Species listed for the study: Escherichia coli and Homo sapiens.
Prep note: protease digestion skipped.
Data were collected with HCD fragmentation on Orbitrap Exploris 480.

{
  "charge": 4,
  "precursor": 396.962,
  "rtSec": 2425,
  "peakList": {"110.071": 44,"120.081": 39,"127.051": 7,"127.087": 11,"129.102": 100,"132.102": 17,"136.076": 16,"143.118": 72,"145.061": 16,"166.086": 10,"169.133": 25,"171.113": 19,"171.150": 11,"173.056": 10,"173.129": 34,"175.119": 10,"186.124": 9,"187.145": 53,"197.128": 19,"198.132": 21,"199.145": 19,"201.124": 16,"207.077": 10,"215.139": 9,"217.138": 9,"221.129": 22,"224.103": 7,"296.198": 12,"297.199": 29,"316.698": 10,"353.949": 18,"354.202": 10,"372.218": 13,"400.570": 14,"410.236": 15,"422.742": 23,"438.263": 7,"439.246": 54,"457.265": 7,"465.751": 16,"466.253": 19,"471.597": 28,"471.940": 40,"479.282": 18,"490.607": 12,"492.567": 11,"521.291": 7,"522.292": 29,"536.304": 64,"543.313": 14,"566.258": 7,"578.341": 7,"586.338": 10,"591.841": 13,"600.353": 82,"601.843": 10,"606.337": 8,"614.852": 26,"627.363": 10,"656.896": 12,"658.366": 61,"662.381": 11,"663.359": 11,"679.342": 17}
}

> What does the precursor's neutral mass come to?
It comes to 1583.819 Da, via (m/z − 1.00728) × 4.

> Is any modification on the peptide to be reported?
No, none.

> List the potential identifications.
DGPSGKLWRDGRGAL [99%]

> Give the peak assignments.
132.102 -> y1, 145.061 -> a2, 173.056 -> b2, 353.949 -> y13(4+), 354.202 -> y13(4+) M+1, 410.236 -> y11(3+), 439.246 -> y12(3+), 465.751 -> y8(2+), 466.253 -> y8(2+) M+1, 471.597 -> y13(3+), 490.607 -> y14(3+), 522.292 -> y9(2+), 586.338 -> y10(2+), 606.337 -> y11-NH3(2+), 614.852 -> y11(2+), 658.366 -> y12(2+)